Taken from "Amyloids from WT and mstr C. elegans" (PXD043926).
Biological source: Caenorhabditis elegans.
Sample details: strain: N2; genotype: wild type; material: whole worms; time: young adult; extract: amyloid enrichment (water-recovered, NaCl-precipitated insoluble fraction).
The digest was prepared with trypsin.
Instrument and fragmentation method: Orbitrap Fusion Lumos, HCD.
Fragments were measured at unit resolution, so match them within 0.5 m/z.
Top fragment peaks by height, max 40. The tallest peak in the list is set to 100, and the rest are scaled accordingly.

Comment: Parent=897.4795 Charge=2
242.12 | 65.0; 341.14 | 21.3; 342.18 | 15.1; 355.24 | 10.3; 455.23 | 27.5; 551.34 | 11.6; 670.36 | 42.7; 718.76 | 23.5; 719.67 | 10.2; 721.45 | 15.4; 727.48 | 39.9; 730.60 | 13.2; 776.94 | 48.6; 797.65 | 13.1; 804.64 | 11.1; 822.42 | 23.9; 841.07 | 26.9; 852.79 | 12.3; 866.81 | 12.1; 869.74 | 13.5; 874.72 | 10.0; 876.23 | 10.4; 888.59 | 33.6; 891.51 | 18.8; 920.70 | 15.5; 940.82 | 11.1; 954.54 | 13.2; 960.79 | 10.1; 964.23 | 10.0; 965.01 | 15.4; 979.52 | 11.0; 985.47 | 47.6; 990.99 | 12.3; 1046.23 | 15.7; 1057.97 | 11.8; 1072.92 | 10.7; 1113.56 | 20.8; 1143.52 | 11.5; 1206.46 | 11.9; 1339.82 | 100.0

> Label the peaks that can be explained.
ion	m/z
b(2)	242.12
b(3)	341.14
b(4)	455.23
y(5)	551.34
y(12)++	670.36
y(7)	721.45
y(13)++	727.48
y(14)++	776.94
y(8)	822.42
y(15)++	841.07
p-H2O++	888.59
b(8)-H2O	954.54
y(9)	985.47
y(10)	1113.56
y(12)	1339.82

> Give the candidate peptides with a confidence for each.
1) IQVNPEKYTGIATGFR (99%)

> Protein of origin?
Phosphate carrier protein, mitochondrial (F01G4.6, P40614), residues 71 to 86; number of other genes with the same peptide: 1.

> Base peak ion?
For m/z 1339.82, the assignment is y(12): the last 12 residues (PEKYTGIATGFR), charge 1+.